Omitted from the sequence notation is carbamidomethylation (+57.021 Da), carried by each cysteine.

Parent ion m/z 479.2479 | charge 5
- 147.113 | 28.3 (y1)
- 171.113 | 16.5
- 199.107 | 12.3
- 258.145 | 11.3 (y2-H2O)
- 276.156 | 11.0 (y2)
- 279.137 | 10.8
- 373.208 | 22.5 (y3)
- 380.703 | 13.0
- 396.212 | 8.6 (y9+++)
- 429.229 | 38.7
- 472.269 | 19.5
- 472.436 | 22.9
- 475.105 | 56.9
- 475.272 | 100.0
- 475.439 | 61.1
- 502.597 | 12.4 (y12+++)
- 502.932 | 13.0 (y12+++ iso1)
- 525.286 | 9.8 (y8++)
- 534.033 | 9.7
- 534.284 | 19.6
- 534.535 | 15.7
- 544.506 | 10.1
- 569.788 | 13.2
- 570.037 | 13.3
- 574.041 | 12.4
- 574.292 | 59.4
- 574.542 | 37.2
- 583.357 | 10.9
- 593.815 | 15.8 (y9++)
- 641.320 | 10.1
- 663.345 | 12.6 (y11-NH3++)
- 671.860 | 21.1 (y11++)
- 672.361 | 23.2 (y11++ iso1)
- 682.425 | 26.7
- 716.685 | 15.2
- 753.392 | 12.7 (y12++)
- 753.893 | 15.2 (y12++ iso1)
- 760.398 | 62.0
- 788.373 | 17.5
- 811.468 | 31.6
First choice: VCQRLTEYGVHFHRVHPEK (high)
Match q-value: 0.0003; Measured neutral mass: 2391.203 Da; Order taken from the database: V1-E7, G9-V10, F12-H16

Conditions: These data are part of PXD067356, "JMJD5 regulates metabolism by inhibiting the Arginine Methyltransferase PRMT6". Species listed for the study: Homo sapiens and Mus musculus. Recorded for this sample: genotype: JMJD5 catalytically dead mutant. The sample was digested using trypsin. Mass spectrometer: Orbitrap Fusion Lumos. Fragmentation method: HCD.